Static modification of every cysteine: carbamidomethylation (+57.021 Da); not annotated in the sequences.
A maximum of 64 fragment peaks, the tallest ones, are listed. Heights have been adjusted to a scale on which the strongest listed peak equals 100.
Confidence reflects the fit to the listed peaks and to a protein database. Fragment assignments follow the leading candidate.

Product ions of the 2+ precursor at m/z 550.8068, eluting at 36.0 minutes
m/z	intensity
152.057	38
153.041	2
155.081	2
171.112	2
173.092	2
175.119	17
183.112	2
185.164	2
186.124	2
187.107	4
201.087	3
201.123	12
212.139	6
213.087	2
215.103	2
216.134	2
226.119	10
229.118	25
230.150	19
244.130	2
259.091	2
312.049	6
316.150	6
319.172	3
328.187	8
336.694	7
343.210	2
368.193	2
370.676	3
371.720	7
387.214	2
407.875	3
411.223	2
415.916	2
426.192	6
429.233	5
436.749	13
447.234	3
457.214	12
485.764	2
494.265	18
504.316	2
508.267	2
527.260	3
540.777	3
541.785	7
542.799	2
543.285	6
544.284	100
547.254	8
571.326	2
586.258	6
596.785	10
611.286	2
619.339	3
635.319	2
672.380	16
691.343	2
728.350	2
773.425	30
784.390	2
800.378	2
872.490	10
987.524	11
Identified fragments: 175.119 -> y1 +R | 319.172 -> y3 +GS | 447.234 -> y4 +Q | 544.284 -> y5 +P | 672.380 -> y6 +K | 336.694 -> y6²⁺ | 773.425 -> y7 +T | 387.214 -> y7²⁺ | 872.490 -> y8 +V | 436.749 -> y8²⁺ | 987.524 -> y9 +D | 494.265 -> y9²⁺ | 229.118 -> b2 +ID | 328.187 -> b3 +V | 429.233 -> b4 +T | 527.260 -> y5-NH3 | 411.223 -> b4-H2O | 201.123 -> a2 | 187.107 -> internal-DV-CO | 212.139 -> internal-TK-H2O | 215.103 -> internal-DV | 226.119 -> internal-PQ | 230.150 -> internal-TK | 316.150 -> internal-DVT
Peptide call: IDVTKPQGSR
Confidence: 99%
Monoisotopic mass: 1099.5986 Da | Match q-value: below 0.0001 | Precursor neutral mass: 1099.599 Da | Order taken from the database: G8-S9

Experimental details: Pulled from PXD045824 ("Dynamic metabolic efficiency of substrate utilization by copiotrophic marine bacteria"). Species in the dataset: Alteromonas macleodii and Ruegeria pomeroyi DSS-3. The digesting enzyme was trypsin. Data acquired on Orbitrap Fusion.